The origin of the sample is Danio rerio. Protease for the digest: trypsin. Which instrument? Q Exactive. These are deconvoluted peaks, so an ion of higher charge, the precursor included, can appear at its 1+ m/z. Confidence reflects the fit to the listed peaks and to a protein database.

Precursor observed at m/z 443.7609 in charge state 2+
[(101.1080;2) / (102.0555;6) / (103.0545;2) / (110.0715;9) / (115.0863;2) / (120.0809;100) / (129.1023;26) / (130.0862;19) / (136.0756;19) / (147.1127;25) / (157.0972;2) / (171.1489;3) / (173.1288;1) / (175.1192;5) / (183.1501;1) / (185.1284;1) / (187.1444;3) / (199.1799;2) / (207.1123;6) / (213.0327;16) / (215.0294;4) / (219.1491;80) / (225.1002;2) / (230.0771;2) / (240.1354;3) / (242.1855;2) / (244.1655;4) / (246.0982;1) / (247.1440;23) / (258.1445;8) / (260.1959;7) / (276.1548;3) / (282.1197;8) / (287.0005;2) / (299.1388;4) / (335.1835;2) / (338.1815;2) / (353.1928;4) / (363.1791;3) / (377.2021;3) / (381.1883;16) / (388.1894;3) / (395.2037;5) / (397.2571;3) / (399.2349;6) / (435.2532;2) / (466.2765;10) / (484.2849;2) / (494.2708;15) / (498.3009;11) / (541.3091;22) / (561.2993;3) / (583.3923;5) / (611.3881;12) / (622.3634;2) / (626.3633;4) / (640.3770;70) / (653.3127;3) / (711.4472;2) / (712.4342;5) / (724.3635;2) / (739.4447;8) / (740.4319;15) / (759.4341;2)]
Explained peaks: 147.11 y1+ +K; 260.20 y2+ +I; 397.26 y3+ +H; 484.28 y4+ +S; 541.31 y5+ +G; 640.38 y6+ +V; 739.44 y7+ +V; 247.14 b2+ +FV; 129.10 y1-H2O+; 130.09 y1-NH3+; 242.19 y2-H2O+; 466.28 y4-H2O+; 622.36 y6-H2O+; 219.15 a2+; 157.10 internal VG; 225.10 internal SH; 282.12 internal GSH; 338.18 internal SHI; 381.19 internal VGSH; 395.20 internal GSHI; 101.11 imm. K; 110.07 imm. H; 120.08 imm. F
Interpretation: FVVGSHIK (near certain)
Molecular formula: C42H67N11O10; Theoretical neutral mass: 885.5072 Da; Mass error: +0.0 ppm; Intensity explained: 69%; Cleavages seen: 7 of 7; Protein's organism: Danio rerio; Residues whose order the peaks leave open: none